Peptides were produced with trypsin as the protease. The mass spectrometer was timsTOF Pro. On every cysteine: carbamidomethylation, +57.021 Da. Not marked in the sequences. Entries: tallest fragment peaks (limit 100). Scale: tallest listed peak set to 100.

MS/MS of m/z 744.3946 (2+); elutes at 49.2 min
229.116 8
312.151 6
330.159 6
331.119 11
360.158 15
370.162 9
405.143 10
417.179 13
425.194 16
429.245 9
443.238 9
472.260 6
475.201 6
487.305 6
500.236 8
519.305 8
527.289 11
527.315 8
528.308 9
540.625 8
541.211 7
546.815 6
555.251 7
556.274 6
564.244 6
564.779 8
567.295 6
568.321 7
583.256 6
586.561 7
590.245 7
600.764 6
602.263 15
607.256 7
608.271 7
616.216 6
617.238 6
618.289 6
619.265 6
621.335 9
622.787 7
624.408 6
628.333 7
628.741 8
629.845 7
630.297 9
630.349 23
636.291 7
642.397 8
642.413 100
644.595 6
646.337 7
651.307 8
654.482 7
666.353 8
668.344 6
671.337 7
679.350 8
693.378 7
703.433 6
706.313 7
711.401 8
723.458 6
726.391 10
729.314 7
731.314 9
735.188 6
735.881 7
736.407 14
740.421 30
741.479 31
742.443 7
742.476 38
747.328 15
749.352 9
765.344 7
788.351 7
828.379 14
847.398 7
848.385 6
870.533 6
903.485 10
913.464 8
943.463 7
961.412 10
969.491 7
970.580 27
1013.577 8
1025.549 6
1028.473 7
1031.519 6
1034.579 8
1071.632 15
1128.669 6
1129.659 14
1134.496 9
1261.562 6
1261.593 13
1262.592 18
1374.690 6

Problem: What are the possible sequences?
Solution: LDMGTTQVPLATLK
Reliability: probable, 90%

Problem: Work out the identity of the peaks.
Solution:
ion	m/z
b2	229.116
b3	360.158
int(DMGT)	405.143
b4	417.179
y10-H2O++	527.315
b6	619.265
y12-H2O++	621.335
y6-H2O	624.408
y12++	630.349
y6	642.413
y13-NH3++	679.350
y7-H2O	723.458
b7-H2O	729.314
prec-NH3++	735.881
y7	741.479
b7	747.328
b8-H2O	828.379
b9	943.463
y9	970.580
y10	1071.632
y11	1128.669

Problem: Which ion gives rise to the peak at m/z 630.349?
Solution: Assignment for m/z 630.349: y12++, i.e. the last 12 residues (MGTTQVPLATLK), charge 2+.

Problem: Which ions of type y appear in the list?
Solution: y6, y7, y9, y10, y11 and y12.

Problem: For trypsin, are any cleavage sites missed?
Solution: No, none.